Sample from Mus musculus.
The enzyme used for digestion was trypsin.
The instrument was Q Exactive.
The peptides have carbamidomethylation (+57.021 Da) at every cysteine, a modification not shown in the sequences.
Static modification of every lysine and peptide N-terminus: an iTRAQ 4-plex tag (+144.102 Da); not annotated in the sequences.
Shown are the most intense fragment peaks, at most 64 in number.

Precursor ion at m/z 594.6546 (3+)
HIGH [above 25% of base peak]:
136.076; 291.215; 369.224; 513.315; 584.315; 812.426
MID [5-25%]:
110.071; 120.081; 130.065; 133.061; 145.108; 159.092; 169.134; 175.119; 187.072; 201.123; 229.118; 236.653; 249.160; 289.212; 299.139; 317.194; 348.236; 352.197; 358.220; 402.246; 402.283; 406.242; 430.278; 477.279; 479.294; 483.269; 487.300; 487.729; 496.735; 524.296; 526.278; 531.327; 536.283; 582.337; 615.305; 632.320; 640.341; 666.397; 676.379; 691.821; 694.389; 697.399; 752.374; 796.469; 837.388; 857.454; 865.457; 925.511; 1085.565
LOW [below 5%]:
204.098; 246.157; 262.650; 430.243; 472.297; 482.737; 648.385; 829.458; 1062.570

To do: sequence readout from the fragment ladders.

Since the precursor at m/z 594.6546 has charge 3+, its neutral mass is 1780.942 Da.

Here is the y series, read from the C-terminus and starting from water plus a proton (19.018):
y1 175.119: +156.101 = R
y3 369.224: +194.105 = a mass that would fit P + P
y4 483.269: +114.045 = N
y5 584.315: +101.046 = T
y6 697.399: +113.084 = L/I
y7 812.426: +115.027 = D
y8 925.511: +113.085 = L/I
Final y -> MH+: 856.44 = an unassigned stretch

b ladder (N-terminus first), start = proton (1.007):
b1 246.157: +245.150 = T with the terminal +144.10
b2 317.194: +71.037 = A
b3 430.278: +113.084 = L/I
b4 531.327: +101.049 = T
b5 694.389: +163.062 = Y
b6 857.454: +163.065 = Y
b8 1085.565: +228.111 = maybe D + L/I, or E + V, or M + P; order not shown

These singly charged ions give only part of the sequence: TALTYYLDLTN<194.105>R. Read L as L or I.

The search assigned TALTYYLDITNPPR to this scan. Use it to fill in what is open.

194.105 Da is PP, whose residues add up to 194.106.
Calculated mass 1780.948 Da; observed 1780.942 Da.

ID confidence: 0.99
What each peak is:
136.076 imm(Y)
145.108 tag ion
175.119 y1+
201.123 internal LD-CO
229.118 internal LD
246.157 b1+
317.194 b2+
352.197 y3-NH3+
369.224 y3+
402.283 a3+
430.278 b3+
483.269 y4+
513.315 b4-H2O+
531.327 b4+
584.315 y5+
666.397 a5+
676.379 b5-H2O+
694.389 b5+
697.399 y6+
812.426 y7+
829.458 a6+
857.454 b6+
925.511 y8+
1085.565 b8+